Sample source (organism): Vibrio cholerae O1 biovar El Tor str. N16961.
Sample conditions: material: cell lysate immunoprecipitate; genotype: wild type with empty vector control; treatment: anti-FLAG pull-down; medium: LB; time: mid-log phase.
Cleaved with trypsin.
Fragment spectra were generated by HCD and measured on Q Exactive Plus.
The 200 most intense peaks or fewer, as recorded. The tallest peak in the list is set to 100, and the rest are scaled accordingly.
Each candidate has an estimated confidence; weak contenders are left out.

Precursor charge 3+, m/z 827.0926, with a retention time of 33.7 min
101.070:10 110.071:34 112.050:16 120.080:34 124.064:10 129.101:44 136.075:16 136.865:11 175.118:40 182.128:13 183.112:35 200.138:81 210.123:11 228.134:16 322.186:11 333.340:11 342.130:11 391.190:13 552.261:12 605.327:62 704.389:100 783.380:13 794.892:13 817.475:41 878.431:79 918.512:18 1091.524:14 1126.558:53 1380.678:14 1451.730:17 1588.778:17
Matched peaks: a1 101.070 | immonium H 110.071 | immonium F 120.080 | y1 175.118 | a2 200.138 | b2-H2O 210.123 | b2 228.134 | internal AHI 322.186 | y3 391.190 | y5 605.327 | y6 704.389 | y14(2+) 794.892 | y7 817.475 | y8 918.512 | y21(2+) 1126.558 | y12 1380.678 | y13 1451.730 | y14 1588.778
Match: QVADGVAHIHASFNNTIVTITDR
Assignment confidence: 0.90
Runners-up: none close
Mods: none
Theoretical neutral mass: 2478.2615 Da
Bond coverage: 10 of 22
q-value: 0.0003
Source protein: Small ribosomal subunit protein uS11 (rpsK, P66367)
Protein positions: 15-37
Protein's organism: Vibrio cholerae
Observed mass: 2478.256 Da
Residues whose order the peaks leave open: Q1-V2, A3-I9, S12-N15, T19-I20, T21-D22